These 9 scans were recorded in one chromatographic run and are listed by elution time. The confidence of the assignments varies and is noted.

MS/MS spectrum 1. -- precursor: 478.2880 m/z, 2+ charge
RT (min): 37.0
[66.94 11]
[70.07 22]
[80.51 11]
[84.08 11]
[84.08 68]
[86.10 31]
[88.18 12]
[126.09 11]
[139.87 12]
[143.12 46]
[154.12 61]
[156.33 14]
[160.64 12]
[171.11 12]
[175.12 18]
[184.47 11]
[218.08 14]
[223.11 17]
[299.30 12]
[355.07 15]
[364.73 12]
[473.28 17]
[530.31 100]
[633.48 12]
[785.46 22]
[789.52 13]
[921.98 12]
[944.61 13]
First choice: VALAAGQGIR (confidence 0.90)
Ions assigned: 86.10 (immonium L/I); 143.12 (a2); 171.11 (b2); 175.12 (y1); 473.28 (y4); 530.31 (y5); 785.46 (y8)

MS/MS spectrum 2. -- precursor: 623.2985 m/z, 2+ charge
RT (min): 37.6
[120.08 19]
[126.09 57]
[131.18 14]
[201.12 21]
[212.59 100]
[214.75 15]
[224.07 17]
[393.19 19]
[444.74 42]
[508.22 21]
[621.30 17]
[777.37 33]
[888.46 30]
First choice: QDNPK(ac)LDSMR (confidence 0.90)
Ions assigned: 126.09 (immonium K(ac)-NH3); 393.19 (y3); 444.74 (y7++); 508.22 (y4); 621.30 (y5); 888.46 (y7)

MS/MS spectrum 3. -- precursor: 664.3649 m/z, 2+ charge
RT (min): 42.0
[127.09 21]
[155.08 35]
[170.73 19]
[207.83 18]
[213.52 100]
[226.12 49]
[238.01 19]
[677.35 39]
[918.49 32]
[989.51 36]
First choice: GPALAIQSGDK(ac)TK (confidence 0.85); alternatively GPALAIQSGDKTK(ac) (confidence 0.05)
The fragments leave the site open.
Ions assigned (best match): 127.09 (a2); 155.08 (b2); 226.12 (b3); 677.35 (y6); 918.49 (y8)

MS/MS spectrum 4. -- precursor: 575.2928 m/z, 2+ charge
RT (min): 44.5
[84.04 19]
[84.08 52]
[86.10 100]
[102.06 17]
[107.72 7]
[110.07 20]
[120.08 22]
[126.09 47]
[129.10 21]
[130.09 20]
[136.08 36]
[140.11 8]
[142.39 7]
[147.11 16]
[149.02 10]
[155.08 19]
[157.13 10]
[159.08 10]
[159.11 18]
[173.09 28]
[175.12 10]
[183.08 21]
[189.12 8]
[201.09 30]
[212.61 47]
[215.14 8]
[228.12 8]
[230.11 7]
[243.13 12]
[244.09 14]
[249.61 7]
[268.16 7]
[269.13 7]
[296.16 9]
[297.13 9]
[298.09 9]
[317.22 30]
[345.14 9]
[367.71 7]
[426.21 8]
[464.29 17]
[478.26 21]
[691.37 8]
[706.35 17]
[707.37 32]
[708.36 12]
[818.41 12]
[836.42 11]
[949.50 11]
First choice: EALENEFK(ac)K (confidence 0.99)
Ions assigned: 84.04 (immonium E-H2O); 84.08 (immonium K-NH3); 86.10 (immonium L/I); 102.06 (a1); 120.08 (immonium F); 126.09 (immonium K(ac)-NH3); 129.10 (y1-H2O); 130.09 (y1-NH3); 147.11 (y1); 173.09 (a2); 183.08 (b2-H2O); 201.09 (b2); 215.14 (internal LE-CO); 243.13 (internal LE); 244.09 (internal EN); 296.16 (b3-H2O); 317.22 (y2); 464.29 (y3); 707.37 (y5); 818.41 (y6-H2O); 836.42 (y6); 949.50 (y7)

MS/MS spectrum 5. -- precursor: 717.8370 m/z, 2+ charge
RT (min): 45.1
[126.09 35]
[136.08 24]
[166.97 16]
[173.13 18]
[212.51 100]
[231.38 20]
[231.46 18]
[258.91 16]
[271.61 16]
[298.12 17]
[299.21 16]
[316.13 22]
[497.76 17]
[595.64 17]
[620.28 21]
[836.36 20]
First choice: EWLK(ac)DTC(cam)GANAK (confidence 0.90)
Ions assigned: 126.09 (immonium K(ac)-NH3); 298.12 (b2-H2O); 316.13 (b2); 620.28 (y6); 836.36 (y8)

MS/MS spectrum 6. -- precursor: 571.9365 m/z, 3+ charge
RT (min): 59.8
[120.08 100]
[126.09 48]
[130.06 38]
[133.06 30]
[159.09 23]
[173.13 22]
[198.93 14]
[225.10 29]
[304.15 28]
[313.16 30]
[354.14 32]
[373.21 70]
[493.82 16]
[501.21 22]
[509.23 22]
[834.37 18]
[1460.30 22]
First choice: SHEFYK(ac)FC(cam)SLPEK (confidence 0.90)
Ions assigned: 120.08 (immonium F); 126.09 (immonium K(ac)-NH3); 225.10 (b2); 354.14 (b3); 373.21 (y3); 501.21 (b4)

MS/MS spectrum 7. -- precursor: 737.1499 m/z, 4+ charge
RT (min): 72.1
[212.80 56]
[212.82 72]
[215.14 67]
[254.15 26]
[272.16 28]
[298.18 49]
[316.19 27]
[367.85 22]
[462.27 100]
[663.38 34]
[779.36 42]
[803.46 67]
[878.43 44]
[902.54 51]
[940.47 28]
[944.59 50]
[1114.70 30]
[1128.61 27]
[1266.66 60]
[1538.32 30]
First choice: TITVSQDEGVRPSTTMQGLAK(ac)LKPAFK (confidence 0.35); alternatively TITVSQDEGVRPSTTMQGLAKLK(ac)PAFK (confidence 0.25); alternatively anything else (confidence 0.40)
The fragments leave the site open.
Ions assigned (best match): 215.14 (b2); 298.18 (b3-H2O); 316.19 (b3); 462.27 (y4); 944.59 (y8); 1114.70 (y10)

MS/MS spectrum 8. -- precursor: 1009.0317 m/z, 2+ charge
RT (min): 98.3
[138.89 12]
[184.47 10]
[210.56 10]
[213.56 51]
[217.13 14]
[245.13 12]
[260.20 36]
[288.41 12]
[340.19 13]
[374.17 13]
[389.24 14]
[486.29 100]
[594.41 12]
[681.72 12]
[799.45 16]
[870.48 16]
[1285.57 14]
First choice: ITPFEEK(ac)M(ox)IAEAIPELK (confidence 0.85); alternatively (ac)-ITPFEEKM(ox)IAEAIPELK (confidence 0.05)
The fragments leave the site open.
Ions assigned (best match): 217.13 (internal PF-CO); 245.13 (internal PF); 260.20 (y2); 389.24 (y3); 486.29 (y4); 799.45 (y7); 870.48 (y8)

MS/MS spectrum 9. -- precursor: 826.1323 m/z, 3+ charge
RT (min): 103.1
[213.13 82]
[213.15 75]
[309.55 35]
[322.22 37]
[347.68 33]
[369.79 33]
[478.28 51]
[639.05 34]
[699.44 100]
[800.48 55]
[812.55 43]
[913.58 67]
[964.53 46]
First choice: GIAVHPELFSIDNGLLTPTLK(ac)AK (confidence 0.55); alternatively anything else (confidence 0.45)
Ions assigned: 478.28 (b5); 699.44 (y6); 800.48 (y7); 913.58 (y8); 964.53 (b9)

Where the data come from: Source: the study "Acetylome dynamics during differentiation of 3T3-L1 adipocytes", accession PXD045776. The sample originates from Mus musculus. Conditions of this sample: strain: 3T3-L1; material: differentiating adipocyte cells; extract: acetyl-lysine peptide immunoaffinity enrichment. Proteolysis: trypsin. The data come from Q Exactive HF.